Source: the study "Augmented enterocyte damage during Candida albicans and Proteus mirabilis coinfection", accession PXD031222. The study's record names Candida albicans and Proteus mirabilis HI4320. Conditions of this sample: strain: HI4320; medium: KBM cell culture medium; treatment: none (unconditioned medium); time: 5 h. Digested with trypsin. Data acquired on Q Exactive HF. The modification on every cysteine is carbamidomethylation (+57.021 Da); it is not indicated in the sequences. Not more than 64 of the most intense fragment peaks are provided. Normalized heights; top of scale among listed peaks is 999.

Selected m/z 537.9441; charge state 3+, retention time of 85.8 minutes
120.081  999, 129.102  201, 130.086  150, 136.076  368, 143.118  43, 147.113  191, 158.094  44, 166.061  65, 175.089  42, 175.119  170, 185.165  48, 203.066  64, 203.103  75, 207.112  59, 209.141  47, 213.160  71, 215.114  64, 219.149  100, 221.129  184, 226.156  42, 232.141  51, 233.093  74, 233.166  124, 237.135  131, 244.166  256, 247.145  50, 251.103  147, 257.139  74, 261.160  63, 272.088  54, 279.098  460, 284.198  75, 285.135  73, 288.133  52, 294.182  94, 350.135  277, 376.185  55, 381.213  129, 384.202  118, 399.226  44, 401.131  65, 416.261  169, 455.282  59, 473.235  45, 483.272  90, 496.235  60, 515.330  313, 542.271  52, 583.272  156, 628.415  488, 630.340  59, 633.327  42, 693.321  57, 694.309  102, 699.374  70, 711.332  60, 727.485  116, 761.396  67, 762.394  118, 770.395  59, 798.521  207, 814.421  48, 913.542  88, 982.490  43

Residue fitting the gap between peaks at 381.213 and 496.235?
Gap of 115.022 observed, consistent with residue mass 115.027 for aspartate (D).

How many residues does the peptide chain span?
14 residues in total.

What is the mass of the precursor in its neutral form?
1610.810 Da = 3 × (m/z − 1.00728).

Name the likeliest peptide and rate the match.
VFVHFSAIQSDSFK, very strong

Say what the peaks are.
mz,ion
120.081,Imm-F
129.102,y1-H2O
130.086,y1-NH3
147.113,y1
219.149,a2
247.145,b2
294.182,y2
350.135,int. DSF
381.213,y3
384.202,int. FVH
483.272,b4
496.235,y4
583.272,y5
630.340,b5
693.321,y6-H2O
694.309,y6-NH3
711.332,y6
770.395,b7-H2O
982.490,y9

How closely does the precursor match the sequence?
m/z calculated: 537.9437. Resulting error: +0.7 ppm.